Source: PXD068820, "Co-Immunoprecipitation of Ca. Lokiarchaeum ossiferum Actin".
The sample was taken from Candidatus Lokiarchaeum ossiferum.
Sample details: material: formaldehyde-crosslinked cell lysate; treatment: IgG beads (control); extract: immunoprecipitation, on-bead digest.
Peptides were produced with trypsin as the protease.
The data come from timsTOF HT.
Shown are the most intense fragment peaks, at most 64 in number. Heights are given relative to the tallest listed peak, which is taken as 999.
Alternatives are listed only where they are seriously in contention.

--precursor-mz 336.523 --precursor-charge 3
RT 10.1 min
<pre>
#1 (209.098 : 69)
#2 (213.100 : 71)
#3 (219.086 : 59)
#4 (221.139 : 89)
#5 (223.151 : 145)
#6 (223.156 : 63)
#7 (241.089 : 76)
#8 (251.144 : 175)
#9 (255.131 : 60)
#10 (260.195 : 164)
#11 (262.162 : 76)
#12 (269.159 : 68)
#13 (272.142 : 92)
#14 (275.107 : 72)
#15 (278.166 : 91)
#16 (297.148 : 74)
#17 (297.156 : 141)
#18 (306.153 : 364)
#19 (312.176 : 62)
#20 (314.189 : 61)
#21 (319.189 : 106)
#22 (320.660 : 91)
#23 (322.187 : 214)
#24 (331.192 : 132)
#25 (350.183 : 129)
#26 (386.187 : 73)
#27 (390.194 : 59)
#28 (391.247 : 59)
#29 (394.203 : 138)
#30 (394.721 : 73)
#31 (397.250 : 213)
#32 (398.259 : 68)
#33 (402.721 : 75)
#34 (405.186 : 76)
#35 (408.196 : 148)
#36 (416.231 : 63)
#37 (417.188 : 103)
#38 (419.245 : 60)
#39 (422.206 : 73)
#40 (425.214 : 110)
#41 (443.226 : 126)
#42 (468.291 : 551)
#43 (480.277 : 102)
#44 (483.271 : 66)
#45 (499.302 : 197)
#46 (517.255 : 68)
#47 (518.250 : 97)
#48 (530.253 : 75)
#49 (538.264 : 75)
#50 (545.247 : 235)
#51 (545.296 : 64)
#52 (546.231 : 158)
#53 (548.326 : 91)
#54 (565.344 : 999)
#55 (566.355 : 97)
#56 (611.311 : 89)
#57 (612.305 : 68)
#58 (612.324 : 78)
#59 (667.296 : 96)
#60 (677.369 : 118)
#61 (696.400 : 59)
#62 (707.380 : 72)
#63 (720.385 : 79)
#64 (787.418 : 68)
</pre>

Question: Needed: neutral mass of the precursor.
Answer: Using (m/z − 1.00728) × 3, the mass is 1006.547 Da.

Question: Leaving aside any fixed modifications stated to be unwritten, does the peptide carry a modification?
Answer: No, there is none to report.

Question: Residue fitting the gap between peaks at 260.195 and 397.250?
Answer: Subtraction gives 137.055, which matches the residue mass of histidine (H) (137.059).

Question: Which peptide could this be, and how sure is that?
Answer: GKQEPAHIK
ID confidence: 85%
Lower-ranked matches: n/a

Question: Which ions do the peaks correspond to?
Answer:
  260.20 y2
  297.16 b3-17
  306.15 b6^2+
  322.19 AHI internal
  397.25 y3
  402.72 y7-18^2+
  425.21 b4-18
  443.23 b4
  468.29 y4
  548.33 y5-17
  565.34 y5
  611.31 b6
  677.37 y6-17

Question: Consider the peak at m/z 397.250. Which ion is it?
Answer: You are looking at y3 at m/z 397.250, which corresponds to the last 3 residues (HIK), charge 1+.